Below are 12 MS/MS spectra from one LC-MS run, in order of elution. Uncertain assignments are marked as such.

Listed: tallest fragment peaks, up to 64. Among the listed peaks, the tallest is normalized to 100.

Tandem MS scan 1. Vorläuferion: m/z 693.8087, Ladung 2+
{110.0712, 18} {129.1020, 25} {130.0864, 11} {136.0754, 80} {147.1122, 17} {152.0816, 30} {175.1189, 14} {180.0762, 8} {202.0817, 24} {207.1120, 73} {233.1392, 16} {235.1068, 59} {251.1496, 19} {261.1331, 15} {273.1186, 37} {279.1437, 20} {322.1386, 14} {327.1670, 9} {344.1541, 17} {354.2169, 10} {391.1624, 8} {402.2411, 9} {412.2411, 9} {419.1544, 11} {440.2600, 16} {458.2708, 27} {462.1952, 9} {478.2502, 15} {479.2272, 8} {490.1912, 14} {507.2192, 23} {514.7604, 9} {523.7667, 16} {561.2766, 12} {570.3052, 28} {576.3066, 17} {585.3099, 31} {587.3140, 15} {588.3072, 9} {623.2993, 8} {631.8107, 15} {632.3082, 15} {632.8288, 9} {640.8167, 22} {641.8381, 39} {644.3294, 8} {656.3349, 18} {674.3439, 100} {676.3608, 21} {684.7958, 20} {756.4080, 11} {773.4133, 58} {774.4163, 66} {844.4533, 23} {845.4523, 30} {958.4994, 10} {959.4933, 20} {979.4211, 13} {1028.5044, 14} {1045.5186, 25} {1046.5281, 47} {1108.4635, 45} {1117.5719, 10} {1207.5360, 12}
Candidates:
1. [+42.0106]-HVETNSC[+57.0215]DVQR (0.50)
Labelled peaks: {"imm. H": 110.0712, "a1": 152.0816, "y1": 175.1189, "b1": 180.0762, "a2": 251.1496, "b2-H2O": 261.1331, "b2": 279.1437, "y3": 402.2411, "prec-H2O++": 684.7958, "y8": 979.4211, "y9": 1108.4635, "y10": 1207.5360}

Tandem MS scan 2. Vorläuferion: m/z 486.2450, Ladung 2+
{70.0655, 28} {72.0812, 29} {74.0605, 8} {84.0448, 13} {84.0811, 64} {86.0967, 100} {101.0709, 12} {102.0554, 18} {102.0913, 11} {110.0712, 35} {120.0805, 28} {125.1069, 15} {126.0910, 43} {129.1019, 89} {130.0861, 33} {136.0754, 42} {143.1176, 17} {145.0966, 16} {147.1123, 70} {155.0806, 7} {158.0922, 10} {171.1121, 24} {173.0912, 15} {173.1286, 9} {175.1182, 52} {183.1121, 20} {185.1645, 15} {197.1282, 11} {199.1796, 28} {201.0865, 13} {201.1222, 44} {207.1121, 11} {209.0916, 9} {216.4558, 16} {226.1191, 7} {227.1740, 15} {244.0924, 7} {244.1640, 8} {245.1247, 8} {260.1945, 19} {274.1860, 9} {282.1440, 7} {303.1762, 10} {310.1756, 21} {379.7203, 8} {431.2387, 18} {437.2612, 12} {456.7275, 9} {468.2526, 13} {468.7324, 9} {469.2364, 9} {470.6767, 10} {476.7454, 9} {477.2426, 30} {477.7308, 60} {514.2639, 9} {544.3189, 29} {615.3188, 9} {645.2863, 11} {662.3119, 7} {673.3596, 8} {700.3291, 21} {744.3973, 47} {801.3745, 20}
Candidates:
1. [+42.0106]-KTGEGFYK (0.90)
Calculated monoisotopic mass: 970.4760 Da; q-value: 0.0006
Labelled peaks: {"imm. T": 74.0605, "imm. E-H2O": 84.0448, "imm. K-NH3": 84.0811, "imm. E": 102.0554, "imm. F": 120.0805, "y1-H2O": 129.1019, "y1-NH3": 130.0861, "imm. Y": 136.0754, "a1": 143.1176, "y1": 147.1123, "b1": 171.1121, "internal-GEG": 244.0924, "a2": 244.1640, "y2": 310.1756, "prec-H2O++": 477.2426, "prec-NH3++": 477.7308, "y4": 514.2639, "b6-NH3": 645.2863, "b6": 662.3119, "y6": 700.3291, "y7": 801.3745}

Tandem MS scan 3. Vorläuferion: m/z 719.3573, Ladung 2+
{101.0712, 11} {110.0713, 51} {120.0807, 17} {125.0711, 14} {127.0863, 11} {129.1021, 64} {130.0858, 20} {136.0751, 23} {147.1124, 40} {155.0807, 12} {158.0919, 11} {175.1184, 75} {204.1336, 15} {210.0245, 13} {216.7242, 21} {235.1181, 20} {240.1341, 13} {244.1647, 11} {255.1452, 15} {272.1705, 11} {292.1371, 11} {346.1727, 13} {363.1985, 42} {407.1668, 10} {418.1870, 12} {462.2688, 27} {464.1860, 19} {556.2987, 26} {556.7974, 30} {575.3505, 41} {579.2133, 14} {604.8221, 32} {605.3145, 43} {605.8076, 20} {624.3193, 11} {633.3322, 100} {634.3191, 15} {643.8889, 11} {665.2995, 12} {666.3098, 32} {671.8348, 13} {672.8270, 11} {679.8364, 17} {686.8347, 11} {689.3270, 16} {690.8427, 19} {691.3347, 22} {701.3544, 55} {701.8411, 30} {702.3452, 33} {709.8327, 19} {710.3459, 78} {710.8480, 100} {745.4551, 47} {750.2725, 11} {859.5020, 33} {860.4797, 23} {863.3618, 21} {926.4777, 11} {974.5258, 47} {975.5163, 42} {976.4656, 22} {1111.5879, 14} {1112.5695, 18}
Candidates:
1. GN[+0.9840]GPHDNGIIVSTR (0.99)
Calculated monoisotopic mass: 1436.7008 Da; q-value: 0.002
Labelled peaks: {"imm. H": 110.0713, "internal-GP-CO": 127.0863, "internal-GP": 155.0807, "y1-NH3": 158.0919, "y1": 175.1184, "internal-PH": 235.1181, "y3-NH3": 346.1727, "y3": 363.1985, "internal-N[+0.9840]GPH": 407.1668, "y4": 462.2688, "b5": 464.1860, "y10++": 556.2987, "y10++ isotope": 556.7974, "y5": 575.3505, "b6": 579.2133, "y11++": 604.8221, "y12-H2O++": 624.3193, "y12++": 633.3322, "y13++": 690.8427, "prec-H2O++": 710.3459, "prec-NH3++": 710.8480, "y7": 745.4551, "b8": 750.2725, "y8": 859.5020, "b9": 863.3618, "y9": 974.5258, "b10": 976.4656, "y10": 1111.5879}

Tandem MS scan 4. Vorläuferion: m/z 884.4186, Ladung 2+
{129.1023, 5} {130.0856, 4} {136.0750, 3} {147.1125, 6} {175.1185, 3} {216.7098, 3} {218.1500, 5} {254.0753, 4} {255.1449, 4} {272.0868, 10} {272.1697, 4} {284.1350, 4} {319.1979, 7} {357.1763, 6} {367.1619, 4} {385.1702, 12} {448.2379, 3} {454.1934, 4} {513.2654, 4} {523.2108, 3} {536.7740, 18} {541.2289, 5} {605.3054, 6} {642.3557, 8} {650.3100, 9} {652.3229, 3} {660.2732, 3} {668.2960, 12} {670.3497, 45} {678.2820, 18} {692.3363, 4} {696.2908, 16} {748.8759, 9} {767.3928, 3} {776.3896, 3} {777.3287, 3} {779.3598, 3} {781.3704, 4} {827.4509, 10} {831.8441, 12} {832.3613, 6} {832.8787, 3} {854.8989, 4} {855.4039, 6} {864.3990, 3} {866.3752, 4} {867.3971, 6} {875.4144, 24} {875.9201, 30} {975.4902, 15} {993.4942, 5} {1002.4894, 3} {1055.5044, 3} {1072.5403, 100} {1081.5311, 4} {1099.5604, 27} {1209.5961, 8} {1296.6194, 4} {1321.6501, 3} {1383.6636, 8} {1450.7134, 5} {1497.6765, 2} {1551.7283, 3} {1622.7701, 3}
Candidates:
1. [+42.0106]-NDISSHPPVEGSYAPR (0.75)
Labelled peaks: {"imm. Y": 136.0750, "y1": 175.1185, "b2-H2O": 254.0753, "y2-NH3": 255.1449, "b2": 272.0868, "y2": 272.1697, "a3": 357.1763, "b3-H2O": 367.1619, "b3": 385.1702, "b4-H2O": 454.1934, "y10++": 536.7740, "b5-H2O": 541.2289, "y11++": 605.3054, "a6": 668.2960, "b6-H2O": 678.2820, "y13++": 692.3363, "b6": 696.2908, "y14++": 748.8759, "y7": 779.3598, "prec-H2O++": 875.4144, "prec-H2O++ isotope": 875.9201, "y9": 975.4902, "y10-NH3": 1055.5044, "y10": 1072.5403, "y11": 1209.5961, "y12": 1296.6194, "y13": 1383.6636}

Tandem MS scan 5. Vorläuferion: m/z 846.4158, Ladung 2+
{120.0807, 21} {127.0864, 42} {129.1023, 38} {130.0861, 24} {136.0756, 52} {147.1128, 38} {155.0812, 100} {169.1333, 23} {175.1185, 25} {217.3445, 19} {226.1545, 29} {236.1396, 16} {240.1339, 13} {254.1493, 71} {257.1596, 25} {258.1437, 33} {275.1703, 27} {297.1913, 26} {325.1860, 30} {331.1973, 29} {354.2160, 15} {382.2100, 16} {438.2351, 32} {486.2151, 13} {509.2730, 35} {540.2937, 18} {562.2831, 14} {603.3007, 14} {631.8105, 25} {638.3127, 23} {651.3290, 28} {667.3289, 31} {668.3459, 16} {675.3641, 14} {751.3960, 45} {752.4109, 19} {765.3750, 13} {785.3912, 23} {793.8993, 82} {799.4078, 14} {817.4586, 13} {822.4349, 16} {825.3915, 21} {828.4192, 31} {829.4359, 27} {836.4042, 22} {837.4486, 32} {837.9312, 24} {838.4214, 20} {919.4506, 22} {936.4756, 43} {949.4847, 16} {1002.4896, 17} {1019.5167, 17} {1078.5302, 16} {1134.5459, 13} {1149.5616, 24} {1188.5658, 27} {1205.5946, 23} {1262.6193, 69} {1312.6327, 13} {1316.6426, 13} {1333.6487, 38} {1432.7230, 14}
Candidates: no confident match

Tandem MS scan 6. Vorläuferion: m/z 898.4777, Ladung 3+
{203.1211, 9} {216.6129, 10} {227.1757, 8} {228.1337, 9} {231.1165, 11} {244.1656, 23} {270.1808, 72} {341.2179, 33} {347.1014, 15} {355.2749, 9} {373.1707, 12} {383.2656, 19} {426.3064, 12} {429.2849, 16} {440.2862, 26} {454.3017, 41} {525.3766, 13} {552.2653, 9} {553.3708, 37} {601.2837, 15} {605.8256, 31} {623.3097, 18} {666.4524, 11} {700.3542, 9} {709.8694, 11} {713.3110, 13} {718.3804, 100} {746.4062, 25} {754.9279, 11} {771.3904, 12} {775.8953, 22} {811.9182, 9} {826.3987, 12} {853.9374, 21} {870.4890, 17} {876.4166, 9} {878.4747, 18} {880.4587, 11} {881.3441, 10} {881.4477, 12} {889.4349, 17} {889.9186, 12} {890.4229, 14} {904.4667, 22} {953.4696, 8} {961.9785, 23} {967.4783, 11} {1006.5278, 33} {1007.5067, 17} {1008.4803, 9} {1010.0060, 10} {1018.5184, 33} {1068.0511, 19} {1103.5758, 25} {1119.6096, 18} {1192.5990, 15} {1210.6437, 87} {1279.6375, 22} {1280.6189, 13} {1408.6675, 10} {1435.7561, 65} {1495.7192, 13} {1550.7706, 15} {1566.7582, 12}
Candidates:
1. GVLIAVLDTGVDPGAPGM[+57.0215]QVTTDGKPK (0.30)
2. GVLIAVLD[+57.0215]TGVDPGAPGMQVTTDGKPK (0.05)
3. GVLIAVLDTGVD[+57.0215]PGAPGMQVTTDGKPK (0.05)
Labelled peaks (first sequence): {"y2": 244.1656, "b3": 270.1808, "b4": 383.2656, "a5": 426.3064, "y4": 429.2849, "b5": 454.3017, "a6": 525.3766, "b6": 553.3708, "b7": 666.4524, "y7": 746.4062}

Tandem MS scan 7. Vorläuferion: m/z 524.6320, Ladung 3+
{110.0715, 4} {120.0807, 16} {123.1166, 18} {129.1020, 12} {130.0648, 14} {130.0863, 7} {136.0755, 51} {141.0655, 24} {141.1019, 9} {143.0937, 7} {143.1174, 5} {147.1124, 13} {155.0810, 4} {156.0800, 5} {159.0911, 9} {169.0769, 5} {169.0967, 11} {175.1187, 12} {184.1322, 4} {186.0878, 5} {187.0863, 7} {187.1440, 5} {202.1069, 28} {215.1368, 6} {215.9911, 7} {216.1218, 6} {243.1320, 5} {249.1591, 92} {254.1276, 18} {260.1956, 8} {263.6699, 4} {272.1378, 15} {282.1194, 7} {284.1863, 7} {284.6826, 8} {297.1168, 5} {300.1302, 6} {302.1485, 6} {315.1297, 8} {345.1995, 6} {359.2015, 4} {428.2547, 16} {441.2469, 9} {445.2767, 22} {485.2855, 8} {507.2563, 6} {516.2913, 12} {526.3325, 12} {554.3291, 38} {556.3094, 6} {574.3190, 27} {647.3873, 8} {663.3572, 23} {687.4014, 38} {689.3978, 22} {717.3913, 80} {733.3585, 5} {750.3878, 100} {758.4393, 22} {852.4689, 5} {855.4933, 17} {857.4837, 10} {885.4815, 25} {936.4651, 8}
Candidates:
1. [+42.0106]-LRELYPALEGQLK (0.75)
Labelled peaks: {"y1-H2O": 129.1020, "y1-NH3": 130.0863, "imm. Y": 136.0755, "y1": 147.1124, "y2": 260.1956, "internal-EGQ-H2O": 297.1168, "internal-EGQ": 315.1297, "b5++": 359.2015, "y8++": 428.2547, "b3": 441.2469, "y4": 445.2767, "a4": 526.3325, "b4": 554.3291, "y5-H2O": 556.3094, "y5": 574.3190, "y6": 687.4014, "a5": 689.3978, "b5": 717.3913, "y7": 758.4393, "y8": 855.4933, "a7": 857.4837, "b7": 885.4815}

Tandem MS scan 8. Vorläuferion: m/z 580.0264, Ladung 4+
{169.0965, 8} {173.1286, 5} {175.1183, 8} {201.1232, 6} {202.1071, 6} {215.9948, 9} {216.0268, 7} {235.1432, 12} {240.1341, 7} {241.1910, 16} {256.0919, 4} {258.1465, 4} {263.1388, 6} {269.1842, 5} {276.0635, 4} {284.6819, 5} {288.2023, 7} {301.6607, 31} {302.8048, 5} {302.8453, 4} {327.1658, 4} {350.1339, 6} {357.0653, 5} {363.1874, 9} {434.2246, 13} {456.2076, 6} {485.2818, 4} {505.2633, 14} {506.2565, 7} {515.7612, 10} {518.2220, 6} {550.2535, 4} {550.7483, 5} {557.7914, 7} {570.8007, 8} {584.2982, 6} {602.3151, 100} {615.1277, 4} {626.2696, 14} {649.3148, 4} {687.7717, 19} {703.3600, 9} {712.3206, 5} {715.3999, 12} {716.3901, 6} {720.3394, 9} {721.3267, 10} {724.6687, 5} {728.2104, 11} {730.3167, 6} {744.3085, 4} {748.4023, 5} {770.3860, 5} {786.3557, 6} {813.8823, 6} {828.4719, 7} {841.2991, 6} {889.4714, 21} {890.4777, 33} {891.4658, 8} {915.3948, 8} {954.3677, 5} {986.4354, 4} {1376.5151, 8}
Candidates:
1. VYEGSILEADC[+57.0215]DILIPAASEK with an aluminium ion in place of three protons (+23.958 Da) (unlocalised) (0.90)
Labelled peaks: {"a2": 235.1432, "internal-PAA": 240.1341, "y2-H2O": 258.1465, "b2": 263.1388, "y6++": 301.6607, "internal-PAAS": 327.1658, "internal-YEG": 350.1339, "y3": 363.1874, "y4": 434.2246, "internal-PAASE": 456.2076, "y5": 505.2633, "b5-H2O": 518.2220, "y6-H2O": 584.2982, "y6": 602.3151, "b6": 649.3148, "y7": 715.3999, "y8": 828.4719, "b8": 915.3948, "b9": 986.4354, "b12": 1376.5151}

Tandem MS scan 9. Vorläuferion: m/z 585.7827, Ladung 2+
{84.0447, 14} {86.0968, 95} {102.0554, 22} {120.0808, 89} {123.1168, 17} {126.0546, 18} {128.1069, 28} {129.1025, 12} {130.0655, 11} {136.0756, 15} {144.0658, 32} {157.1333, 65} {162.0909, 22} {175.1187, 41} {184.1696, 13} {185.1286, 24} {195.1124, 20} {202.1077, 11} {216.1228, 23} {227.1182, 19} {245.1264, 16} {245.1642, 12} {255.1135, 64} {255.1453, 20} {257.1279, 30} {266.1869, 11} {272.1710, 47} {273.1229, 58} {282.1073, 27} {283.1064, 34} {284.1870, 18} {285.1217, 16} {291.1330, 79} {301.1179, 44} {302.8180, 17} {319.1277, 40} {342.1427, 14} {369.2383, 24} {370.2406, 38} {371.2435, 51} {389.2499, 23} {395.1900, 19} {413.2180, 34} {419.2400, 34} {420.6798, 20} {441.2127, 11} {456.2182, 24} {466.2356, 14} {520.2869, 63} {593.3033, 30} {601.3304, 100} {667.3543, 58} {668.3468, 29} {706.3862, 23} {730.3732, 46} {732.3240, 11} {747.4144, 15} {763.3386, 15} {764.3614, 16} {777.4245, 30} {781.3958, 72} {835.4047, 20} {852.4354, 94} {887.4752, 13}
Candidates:
1. [+42.0106]-EFANFTFPR (0.85)
Calculated monoisotopic mass: 1169.5506 Da; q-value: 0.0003
Labelled peaks: {"imm. E-H2O": 84.0447, "imm. E": 102.0554, "imm. F": 120.0808, "a1": 144.0658, "y1": 175.1187, "y2-NH3": 255.1453, "y2": 272.1710, "a2": 291.1330, "b2-H2O": 301.1179, "b2": 319.1277, "y3": 419.2400, "y4": 520.2869, "y5": 667.3543, "y6": 781.3958, "y7-NH3": 835.4047, "y7": 852.4354}

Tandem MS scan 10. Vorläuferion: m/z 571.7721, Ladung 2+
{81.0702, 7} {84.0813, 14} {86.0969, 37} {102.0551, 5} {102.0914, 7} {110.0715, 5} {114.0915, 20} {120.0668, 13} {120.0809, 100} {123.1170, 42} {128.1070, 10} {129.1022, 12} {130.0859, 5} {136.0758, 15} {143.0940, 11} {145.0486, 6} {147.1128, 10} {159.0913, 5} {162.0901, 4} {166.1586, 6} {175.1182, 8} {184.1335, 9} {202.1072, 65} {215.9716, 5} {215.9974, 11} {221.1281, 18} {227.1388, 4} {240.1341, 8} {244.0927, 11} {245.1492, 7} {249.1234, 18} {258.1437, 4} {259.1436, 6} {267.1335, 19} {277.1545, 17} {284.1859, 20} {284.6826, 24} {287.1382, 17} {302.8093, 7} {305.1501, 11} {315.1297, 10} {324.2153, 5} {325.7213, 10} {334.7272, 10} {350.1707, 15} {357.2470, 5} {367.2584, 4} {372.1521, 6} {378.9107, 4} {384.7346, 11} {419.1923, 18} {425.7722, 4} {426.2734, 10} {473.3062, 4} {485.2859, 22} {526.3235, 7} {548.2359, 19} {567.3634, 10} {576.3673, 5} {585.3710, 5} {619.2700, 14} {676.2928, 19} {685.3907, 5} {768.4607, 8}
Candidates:
1. [+42.0106]-VYNEAGVTFT (0.90)
Calculated monoisotopic mass: 1141.5292 Da; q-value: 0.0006
Labelled peaks: {"y1-H2O": 102.0551, "a1": 114.0915, "y1": 120.0668, "imm. F": 120.0809, "imm. Y": 136.0758, "internal-GVT-H2O": 240.1341, "y2-H2O": 249.1234, "internal-GVT": 258.1437, "y2": 267.1335, "a2": 277.1545, "b2-H2O": 287.1382, "b2": 305.1501, "internal-NEA": 315.1297, "y3-H2O": 350.1707, "internal-NEAG": 372.1521, "b3": 419.1923, "b4": 548.2359, "b5": 619.2700, "b6": 676.2928}

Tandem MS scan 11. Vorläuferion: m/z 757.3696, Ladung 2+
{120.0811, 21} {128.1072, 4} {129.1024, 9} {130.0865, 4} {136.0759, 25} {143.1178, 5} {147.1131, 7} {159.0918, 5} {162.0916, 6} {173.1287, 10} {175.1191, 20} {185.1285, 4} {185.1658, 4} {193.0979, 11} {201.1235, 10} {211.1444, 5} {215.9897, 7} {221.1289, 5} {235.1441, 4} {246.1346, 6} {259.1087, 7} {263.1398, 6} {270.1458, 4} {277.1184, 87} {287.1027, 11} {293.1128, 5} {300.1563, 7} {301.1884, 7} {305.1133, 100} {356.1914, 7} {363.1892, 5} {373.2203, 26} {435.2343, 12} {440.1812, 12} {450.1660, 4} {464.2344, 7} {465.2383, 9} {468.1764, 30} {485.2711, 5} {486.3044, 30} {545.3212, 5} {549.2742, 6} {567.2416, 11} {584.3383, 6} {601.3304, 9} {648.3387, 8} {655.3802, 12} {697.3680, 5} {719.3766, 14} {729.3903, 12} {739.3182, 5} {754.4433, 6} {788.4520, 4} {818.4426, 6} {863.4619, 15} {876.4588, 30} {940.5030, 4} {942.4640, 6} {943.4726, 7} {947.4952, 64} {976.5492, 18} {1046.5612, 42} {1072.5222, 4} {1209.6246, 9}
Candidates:
1. [+42.0106]-DFYVAFQDLPTR (0.75)
Labelled peaks: {"imm. F": 120.0811, "imm. Y": 136.0759, "y1": 175.1191, "internal-LP": 211.1444, "internal-YV-CO": 235.1441, "internal-YV": 263.1398, "a2": 277.1184, "b2-H2O": 287.1027, "b2": 305.1133, "y3-NH3": 356.1914, "y3": 373.2203, "a3": 440.1812, "b3-H2O": 450.1660, "b3": 468.1764, "y4": 486.3044, "b4": 567.2416, "y5": 601.3304, "y6": 729.3903, "y7": 876.4588, "y8": 947.4952, "y9": 1046.5612, "y10": 1209.6246}

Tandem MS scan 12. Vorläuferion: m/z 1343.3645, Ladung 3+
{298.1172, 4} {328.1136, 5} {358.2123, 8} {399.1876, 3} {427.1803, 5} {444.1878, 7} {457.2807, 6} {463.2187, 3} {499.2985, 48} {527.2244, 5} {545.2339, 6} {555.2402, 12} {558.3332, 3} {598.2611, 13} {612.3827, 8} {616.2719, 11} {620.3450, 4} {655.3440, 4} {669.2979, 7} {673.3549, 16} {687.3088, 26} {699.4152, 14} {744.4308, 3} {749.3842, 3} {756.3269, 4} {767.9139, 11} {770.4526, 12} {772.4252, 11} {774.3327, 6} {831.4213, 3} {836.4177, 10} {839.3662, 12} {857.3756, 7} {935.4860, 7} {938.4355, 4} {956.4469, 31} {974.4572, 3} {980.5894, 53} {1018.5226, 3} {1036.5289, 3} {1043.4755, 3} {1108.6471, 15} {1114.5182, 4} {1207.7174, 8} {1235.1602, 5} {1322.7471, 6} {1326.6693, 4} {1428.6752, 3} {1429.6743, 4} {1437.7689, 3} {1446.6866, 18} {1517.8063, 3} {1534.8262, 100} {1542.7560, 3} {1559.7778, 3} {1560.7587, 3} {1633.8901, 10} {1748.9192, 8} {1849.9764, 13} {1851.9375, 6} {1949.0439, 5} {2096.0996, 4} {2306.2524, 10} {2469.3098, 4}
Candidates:
1. [+42.0106]-SWQTAASTVSASNLIYPIFVTDVPDDVQPIASLPGVAR (0.70)
Labelled peaks: {"b2-H2O": 298.1172, "internal-PDD": 328.1136, "internal-PIF": 358.2123, "internal-DVPD": 427.1803, "b3": 444.1878, "internal-PIFV": 457.2807, "internal-FVTD": 463.2187, "y5": 499.2985, "b4-H2O": 527.2244, "b4": 545.2339, "internal-PDDVQ": 555.2402, "internal-PIFVT": 558.3332, "b5-H2O": 598.2611, "y6": 612.3827, "b5": 616.2719, "b6-H2O": 669.2979, "internal-PIFVTD": 673.3549, "b6": 687.3088, "y7": 699.4152, "b7-H2O": 756.3269, "y15++": 767.9139, "y8": 770.4526, "b8-H2O": 857.3756, "b9-H2O": 956.4469, "b9": 974.4572, "y10": 980.5894, "b10-H2O": 1043.4755, "y11": 1108.6471, "b11-H2O": 1114.5182, "y12": 1207.7174, "y23++": 1235.1602, "y13": 1322.7471, "b14-H2O": 1428.6752, "b14-NH3": 1429.6743, "y14": 1437.7689, "b14": 1446.6866, "y15-NH3": 1517.8063, "y15": 1534.8262, "b15-NH3": 1542.7560, "b15": 1559.7778, "y16": 1633.8901, "y17": 1748.9192, "y18": 1849.9764, "y19": 1949.0439, "y20": 2096.0996, "y22": 2306.2524, "y23": 2469.3098}

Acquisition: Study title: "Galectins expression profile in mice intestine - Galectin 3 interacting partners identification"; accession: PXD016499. Taxon: Mus musculus. Experimental condition: strain: C57BL/6; material: jejunum enterocytes. The enzyme used for digestion was trypsin. Dissociation method: HCD.